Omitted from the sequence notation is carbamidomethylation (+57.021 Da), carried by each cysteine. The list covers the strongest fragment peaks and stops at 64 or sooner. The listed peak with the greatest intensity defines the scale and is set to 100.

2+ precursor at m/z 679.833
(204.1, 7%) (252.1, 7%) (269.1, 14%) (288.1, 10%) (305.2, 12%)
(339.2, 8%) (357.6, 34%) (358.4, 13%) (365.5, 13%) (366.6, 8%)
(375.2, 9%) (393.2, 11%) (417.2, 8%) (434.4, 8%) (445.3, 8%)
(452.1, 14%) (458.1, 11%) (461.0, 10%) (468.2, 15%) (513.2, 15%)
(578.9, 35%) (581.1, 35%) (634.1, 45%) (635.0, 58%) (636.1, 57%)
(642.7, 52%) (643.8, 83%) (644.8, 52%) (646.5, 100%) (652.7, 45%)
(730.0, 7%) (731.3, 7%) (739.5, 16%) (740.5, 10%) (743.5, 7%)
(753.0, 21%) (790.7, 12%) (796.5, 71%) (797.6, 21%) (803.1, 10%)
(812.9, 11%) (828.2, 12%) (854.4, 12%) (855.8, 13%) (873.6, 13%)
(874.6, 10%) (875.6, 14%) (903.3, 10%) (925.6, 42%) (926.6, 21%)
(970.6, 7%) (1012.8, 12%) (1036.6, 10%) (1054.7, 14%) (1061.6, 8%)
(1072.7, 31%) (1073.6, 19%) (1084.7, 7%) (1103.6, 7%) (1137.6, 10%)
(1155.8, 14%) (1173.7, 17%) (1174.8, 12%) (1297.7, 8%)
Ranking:
1) GQTFEGASLYTGK	99%
Stretches of unproven order: G1-Q2, A7-L9, G12-K13
Marked peaks: 796.5: y8+ | 925.6: y9+ | 1072.7: y10+ | 797.6: y8+ isotope | 926.6: y9+ isotope | 1073.6: y10+ isotope | 1173.7: y11+ | 739.5: y7+ | 468.2: y4+ | 1155.8: b11+ or y11-H2O+ | 1054.7: b10+ | 269.1: b3-H2O+ | 873.6: b9-H2O+ | 305.2: y3+ | 1174.8: y11+ isotope | 1137.6: b11-H2O+ | 1036.6: b10-H2O+ | 740.5: y7+ isotope | 417.2: b4-NH3+ | 434.4: b4+ | 204.1: y2+

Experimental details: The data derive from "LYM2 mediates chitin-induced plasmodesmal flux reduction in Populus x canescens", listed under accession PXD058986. Sample from Populus tremula x Populus alba. The study asks whether poplar LYM2 paralogs and PcLYM2-2 splice variants are made as proteins and bind chitin. Leaf protein extracts of soil-grown grey poplar were enriched on chitin magnetic beads, and the pull-downs were separated by SDS-PAGE, digested in-gel and analysed by LC-MS/MS; there is no control group. Sample details: strain: INRA 717-1B4; material: leaf; extract: chitin bead affinity pull-down, SDS-PAGE gel slice in-gel tryptic digest. Enzyme used for proteolysis: trypsin. Acquisition instrument: LTQ Orbitrap Velos. Fragment masses are of low resolution, good to about 0.5 m/z.